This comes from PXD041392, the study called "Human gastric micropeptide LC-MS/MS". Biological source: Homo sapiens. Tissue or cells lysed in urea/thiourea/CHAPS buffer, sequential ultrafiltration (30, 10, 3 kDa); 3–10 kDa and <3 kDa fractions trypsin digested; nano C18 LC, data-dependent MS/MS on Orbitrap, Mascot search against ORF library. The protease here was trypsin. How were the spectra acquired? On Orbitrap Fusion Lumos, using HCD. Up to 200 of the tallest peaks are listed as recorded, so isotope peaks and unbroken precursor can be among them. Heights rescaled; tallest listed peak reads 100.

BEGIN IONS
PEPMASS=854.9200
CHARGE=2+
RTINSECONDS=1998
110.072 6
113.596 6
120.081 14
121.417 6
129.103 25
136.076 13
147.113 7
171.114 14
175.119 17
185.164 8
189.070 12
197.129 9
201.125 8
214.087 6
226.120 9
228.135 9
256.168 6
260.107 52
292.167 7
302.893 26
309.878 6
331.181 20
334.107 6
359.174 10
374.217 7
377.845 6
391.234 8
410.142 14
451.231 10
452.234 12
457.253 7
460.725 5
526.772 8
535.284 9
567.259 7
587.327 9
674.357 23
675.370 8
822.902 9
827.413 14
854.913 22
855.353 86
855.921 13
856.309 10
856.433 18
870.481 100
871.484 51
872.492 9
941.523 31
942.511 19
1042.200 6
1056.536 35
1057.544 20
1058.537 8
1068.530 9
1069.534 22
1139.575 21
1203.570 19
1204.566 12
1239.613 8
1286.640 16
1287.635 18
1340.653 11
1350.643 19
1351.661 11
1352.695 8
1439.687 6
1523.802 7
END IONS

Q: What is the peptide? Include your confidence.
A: MGAVFM[+15.9949]DAPVSGGVGAAR
Estimated confidence: almost certain
Close rivals: n/a

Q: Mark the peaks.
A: 870.48 (y10) | 260.11 (b3) | 871.48 (y10 isotope) | 1056.54 (y12) | 941.52 (y11) | 674.36 (y8) | 854.91 (prec^2+) | 1139.58 (y13-CH4SO) | 331.18 (a4) | 1057.54 (y12 isotope) | 1203.57 (y13) | 1350.64 (y14) | 175.12 (y1) | 171.11 (int(AV)) | 120.08 (immonium F) | 410.14 (int(FM[+15.9949]D)) | 189.07 (b2) | 1204.57 (y13 isotope) | 359.17 (b4) | 197.13 (int(PV)) | 228.14 (int(GAV)) | 872.49 (y10 2nd isotope) | 587.33 (y7) | 374.22 (y4) | 334.11 (int(M[+15.9949]DA))

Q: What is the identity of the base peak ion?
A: m/z: 870.481 | Ion: y10 | Description: the last 10 residues (PVSGGVGAAR), charge 1+

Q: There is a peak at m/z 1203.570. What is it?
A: The ion observed at m/z 1203.570 is y13. It represents the last 13 residues (MDAPVSGGVGAAR), charge 1+.

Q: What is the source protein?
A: 3-hydroxyisobutyrate dehydrogenase, mitochondrial (HIBADH, P31937), residues 150 to 167.

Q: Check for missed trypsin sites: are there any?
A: Zero missed sites.